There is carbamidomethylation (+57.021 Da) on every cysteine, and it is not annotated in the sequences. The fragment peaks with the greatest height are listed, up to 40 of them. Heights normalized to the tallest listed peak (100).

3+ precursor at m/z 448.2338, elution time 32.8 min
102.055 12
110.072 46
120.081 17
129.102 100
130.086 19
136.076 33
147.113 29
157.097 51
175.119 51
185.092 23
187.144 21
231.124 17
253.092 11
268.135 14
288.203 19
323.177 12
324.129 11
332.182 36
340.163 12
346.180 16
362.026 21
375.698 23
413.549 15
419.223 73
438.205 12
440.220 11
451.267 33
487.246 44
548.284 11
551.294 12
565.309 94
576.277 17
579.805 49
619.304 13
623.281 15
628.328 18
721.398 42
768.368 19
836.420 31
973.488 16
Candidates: {"SPGKHDGVNYIR": "99%"}
Modifications: none
Calculated monoisotopic mass: 1341.6789 Da
Precursor mass error: +0.5 ppm
Intensity explained: 62%
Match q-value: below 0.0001
Protein's organism: Mus musculus
Neutral mass: 1341.680 Da
Stretches of unproven order: none
Peak annotations: 110.07 imm(H), 136.08 imm(Y), 157.10 a2, 175.12 y1, 185.09 b2, 253.09 internal HD, 288.20 y2, 340.16 b7^2, 419.22 y11^3, 438.21 b9-NH3^2, 451.27 y3, 487.25 y8^2, 548.28 y4-NH3, 551.29 y9^2, 565.31 y4, 576.28 b11-NH3^2, 579.81 y10^2, 628.33 y11^2, 721.40 y6, 836.42 y7, 973.49 y8

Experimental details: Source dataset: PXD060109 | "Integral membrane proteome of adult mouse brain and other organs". Species sampled: Mus musculus. Sample details: genotype: wild type; material: forebrain; extract: integral membrane fraction (carbonate-extracted); time: adult. The proteins had been digested by trypsin.